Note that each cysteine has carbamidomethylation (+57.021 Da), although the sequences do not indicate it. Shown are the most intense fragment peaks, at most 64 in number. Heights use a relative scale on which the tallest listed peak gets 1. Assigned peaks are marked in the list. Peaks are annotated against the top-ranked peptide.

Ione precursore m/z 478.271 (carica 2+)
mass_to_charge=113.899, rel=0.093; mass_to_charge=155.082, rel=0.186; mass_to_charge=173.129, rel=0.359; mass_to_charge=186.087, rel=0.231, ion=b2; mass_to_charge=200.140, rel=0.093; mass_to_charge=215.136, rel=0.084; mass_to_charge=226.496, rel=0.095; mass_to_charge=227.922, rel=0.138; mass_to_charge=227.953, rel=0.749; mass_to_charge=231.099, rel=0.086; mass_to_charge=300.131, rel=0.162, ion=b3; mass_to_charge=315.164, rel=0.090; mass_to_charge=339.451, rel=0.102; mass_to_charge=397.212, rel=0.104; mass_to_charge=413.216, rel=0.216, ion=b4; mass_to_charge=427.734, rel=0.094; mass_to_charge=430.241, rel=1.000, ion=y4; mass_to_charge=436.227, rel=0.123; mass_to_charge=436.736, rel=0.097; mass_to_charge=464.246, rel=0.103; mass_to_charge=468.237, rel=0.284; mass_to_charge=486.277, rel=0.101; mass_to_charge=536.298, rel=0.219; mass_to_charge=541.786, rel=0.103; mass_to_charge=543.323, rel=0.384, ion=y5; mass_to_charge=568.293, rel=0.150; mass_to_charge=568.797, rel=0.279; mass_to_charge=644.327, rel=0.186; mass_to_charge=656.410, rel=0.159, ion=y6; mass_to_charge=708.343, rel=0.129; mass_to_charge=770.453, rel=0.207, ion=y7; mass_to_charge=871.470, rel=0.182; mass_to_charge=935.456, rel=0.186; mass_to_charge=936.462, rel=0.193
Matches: {"ANNLIPGTR": "secure"}
Explained intensity: 34% | Residues whose order the peaks leave open: A1-N2, P6-R9

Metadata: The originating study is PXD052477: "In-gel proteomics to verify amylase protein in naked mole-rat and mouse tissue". Species listed for the study: Mus musculus and Heterocephalus glaber. Sample conditions: extract: in-gel tryptic digest. Protein digestion was performed with trypsin. Spectra were acquired by HCD fragmentation; the instrument was Orbitrap Exploris 480.